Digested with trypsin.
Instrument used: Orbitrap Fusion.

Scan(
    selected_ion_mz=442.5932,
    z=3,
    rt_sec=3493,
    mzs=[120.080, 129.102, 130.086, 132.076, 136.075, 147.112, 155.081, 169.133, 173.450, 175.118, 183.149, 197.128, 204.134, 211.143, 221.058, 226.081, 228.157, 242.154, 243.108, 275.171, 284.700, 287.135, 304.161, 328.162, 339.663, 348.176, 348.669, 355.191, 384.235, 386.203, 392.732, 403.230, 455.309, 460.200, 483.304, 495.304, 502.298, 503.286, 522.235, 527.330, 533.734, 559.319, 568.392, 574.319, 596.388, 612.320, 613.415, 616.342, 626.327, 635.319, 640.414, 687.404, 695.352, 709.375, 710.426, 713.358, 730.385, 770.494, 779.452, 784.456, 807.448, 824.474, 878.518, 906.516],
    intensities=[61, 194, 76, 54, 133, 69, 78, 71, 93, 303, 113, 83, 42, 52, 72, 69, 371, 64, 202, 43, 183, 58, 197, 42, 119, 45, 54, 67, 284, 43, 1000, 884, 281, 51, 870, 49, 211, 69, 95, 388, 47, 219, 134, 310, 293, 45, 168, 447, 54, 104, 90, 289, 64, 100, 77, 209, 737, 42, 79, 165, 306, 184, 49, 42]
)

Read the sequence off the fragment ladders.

The precursor is at m/z 442.5932, its charge is 3+, and its neutral mass is 1324.758 Da.

y series read C-terminus first; origin at water plus a proton (19.018):
y1 175.118: +156.100 = R
y2 304.161: +129.043 = E
y3 403.230: +99.069 = V
y4 502.298: +99.068 = V
y5 559.319: +57.021 = G
y6 616.342: +57.023 = G
y7 730.385: +114.043 = N
MH+ exceeds the last y ion by 595.38, corresponding to an open gap

b series, read from the N-terminus, starting from a proton (1.007):
b ion 384.235: +383.228 = an open gap
b ion 483.304: +99.069 = V
b ion 596.388: +113.084 = L/I
b ion 710.426: +114.038 = N
b ion 824.474: +114.048 = a mass that would fit N, or G + G

From these steps alone: <gap 383.228>VLNGGVVER. Leu and Ile weigh the same, so both are written L.

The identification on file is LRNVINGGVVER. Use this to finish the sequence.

383.228 = LRN (calculated 383.228)
Total: 1324.758 Da calculated, 1324.758 Da from the precursor.

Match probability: 99%
Fragment matches:
175.118,y1
242.154,b4^2
287.135,y2-17
304.161,y2
328.162,int. NGGV
384.235,b3
386.203,y3-17
403.230,y3
455.309,a4
483.304,b4
502.298,y4
559.319,y5
568.392,a5
596.388,b5
616.342,y6
710.426,b6
713.358,y7-17
730.385,y7
807.448,b8-17
824.474,b8
906.516,b9-17